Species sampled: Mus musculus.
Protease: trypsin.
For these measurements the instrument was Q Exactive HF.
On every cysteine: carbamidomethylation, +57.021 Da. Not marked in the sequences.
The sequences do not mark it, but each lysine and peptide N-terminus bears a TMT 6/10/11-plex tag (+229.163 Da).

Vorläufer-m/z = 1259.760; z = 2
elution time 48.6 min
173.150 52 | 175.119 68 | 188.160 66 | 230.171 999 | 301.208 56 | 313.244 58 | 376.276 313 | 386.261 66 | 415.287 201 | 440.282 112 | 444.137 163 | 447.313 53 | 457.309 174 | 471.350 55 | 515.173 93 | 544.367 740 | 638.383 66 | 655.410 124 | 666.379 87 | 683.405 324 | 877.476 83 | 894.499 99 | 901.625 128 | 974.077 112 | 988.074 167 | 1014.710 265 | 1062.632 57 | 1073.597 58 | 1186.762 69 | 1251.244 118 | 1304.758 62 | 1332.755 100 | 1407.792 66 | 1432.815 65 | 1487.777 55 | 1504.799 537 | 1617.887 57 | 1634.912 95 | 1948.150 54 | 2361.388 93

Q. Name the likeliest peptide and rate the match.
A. ARPEPNPVIEGDLKPAK
Assignment confidence: 99%

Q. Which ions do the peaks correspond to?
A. {"230.17": "tag ion", "301.21": "b1", "376.28": "y1", "440.28": "b2-NH3", "447.31": "y2", "457.31": "b2", "471.35": "int. LK", "544.37": "y3", "655.41": "a4", "666.38": "b4-NH3", "683.41": "b4", "877.48": "b6-NH3", "894.50": "b6", "901.63": "y4", "974.08": "y14-H2O²⁺", "988.07": "b14²⁺", "1014.71": "y5", "1073.60": "b8-NH3", "1186.76": "y7", "1251.24": "precursor-NH3²⁺", "1304.76": "a10", "1332.76": "b10", "1487.78": "b12-NH3", "1504.80": "b12", "1617.89": "b13"}

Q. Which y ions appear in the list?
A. y1, y2, y3, y4, y5 and y7.

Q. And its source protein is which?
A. NADH dehydrogenase [ubiquinone] 1 alpha subcomplex subunit 8 (Ndufa8, Q9DCJ5), residues 146 to 162.

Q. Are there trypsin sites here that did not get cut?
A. None present.

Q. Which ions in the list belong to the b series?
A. b1, b2, b4, b6, b10, b12, b13 and b14.